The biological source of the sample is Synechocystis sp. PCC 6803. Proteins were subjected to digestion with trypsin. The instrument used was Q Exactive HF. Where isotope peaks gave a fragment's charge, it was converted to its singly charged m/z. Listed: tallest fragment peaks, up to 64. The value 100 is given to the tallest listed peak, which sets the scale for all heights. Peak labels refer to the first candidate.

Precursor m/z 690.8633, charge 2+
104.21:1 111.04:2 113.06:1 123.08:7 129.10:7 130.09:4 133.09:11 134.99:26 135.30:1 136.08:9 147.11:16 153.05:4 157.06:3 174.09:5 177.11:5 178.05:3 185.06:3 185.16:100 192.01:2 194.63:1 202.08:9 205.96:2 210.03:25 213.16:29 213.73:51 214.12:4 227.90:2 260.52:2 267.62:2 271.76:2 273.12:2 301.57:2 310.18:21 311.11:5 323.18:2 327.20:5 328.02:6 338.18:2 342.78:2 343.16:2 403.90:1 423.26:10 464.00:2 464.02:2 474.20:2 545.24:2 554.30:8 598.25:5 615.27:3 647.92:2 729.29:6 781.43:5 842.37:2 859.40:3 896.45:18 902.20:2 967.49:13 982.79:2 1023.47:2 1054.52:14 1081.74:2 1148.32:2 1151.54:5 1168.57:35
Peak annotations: a2 185.16, y10 1168.57, b2 213.16, y2 310.18, y7 896.45, y1 147.11, y9 1054.52, y8 967.49, y3 423.26, int(NS) 202.08, Y immonium 136.08, y4 554.30, y1-H2O 129.10, y10-NH3 1151.54, y6 781.43, int(NS-CO) 174.09, b3 327.20, int(VN) 214.12, y1-NH3 130.09, int(DNL) 343.16, int(NSA) 273.12, int(DNLM) 474.20
Top hit: LVNSADNLMIYK, confident
PTMs: none | Cleavages seen: 9 of 11 | Protein's organism: Synechocystis sp. | Measured neutral mass: 1379.712 Da